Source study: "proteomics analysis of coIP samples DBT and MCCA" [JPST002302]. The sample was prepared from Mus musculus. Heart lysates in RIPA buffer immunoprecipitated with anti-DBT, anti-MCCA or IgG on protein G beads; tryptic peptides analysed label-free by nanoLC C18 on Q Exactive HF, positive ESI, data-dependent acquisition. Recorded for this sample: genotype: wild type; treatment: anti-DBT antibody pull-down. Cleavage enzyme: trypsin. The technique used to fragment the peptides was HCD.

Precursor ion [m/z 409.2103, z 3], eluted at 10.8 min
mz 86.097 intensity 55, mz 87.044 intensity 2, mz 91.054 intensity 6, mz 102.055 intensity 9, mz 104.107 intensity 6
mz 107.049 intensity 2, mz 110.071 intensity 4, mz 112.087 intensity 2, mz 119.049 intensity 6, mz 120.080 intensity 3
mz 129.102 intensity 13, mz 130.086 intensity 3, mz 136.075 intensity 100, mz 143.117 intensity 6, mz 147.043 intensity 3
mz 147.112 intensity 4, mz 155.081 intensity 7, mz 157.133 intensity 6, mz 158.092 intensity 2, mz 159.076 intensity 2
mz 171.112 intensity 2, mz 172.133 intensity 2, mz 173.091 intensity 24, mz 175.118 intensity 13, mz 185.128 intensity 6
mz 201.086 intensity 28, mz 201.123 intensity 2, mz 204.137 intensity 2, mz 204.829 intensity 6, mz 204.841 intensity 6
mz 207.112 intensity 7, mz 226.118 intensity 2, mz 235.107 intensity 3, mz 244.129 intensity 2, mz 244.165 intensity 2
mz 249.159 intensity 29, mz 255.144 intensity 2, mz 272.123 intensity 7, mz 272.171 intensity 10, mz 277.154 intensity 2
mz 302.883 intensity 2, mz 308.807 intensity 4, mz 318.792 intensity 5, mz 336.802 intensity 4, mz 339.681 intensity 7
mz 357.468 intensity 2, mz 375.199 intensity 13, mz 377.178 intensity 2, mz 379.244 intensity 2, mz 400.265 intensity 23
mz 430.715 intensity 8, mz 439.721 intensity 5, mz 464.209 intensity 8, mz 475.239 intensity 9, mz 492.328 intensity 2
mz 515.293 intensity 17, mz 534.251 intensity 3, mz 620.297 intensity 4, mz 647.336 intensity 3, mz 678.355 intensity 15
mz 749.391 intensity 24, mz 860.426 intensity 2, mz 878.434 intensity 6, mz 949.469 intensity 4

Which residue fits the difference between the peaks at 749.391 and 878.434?
Here the gap is 129.043, a match for glutamine (Q) with deamidation with its residue mass of 129.043.

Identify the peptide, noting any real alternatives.
* YIAQ(deam)AYDKPR: 99%

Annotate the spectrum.
175.118 is y1, 272.171 is y2, 400.265 is y3, 515.293 is y4, 678.355 is y5, 339.681 is y5(2+), 749.391 is y6, 375.199 is y6(2+), 878.434 is y7, 439.721 is y7(2+), 949.469 is y8, 475.239 is y8(2+), 277.154 is b2, 158.092 is y1-NH3, 255.144 is y2-NH3, 860.426 is y7-H2O, 430.715 is y7-H2O(2+), 249.159 is a2, 157.133 is int. IA-CO, 173.091 is int. AQ(deam)-CO, 185.128 is int. IA, 201.086 is int. AQ(deam), 207.112 is int. AY-CO, 235.107 is int. AY, 244.129 is int. DK, 272.123 is int. AQ(deam)A, 86.097 is immonium L/I, 112.087 is immonium R-NH3, 136.075 is immonium Y

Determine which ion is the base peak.
For m/z 136.075, the assignment is immonium Y: the immonium ion of tyrosine.

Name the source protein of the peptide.
Heat shock protein 75 kDa, mitochondrial (Trap1, Q9CQN1), residues 319 to 328.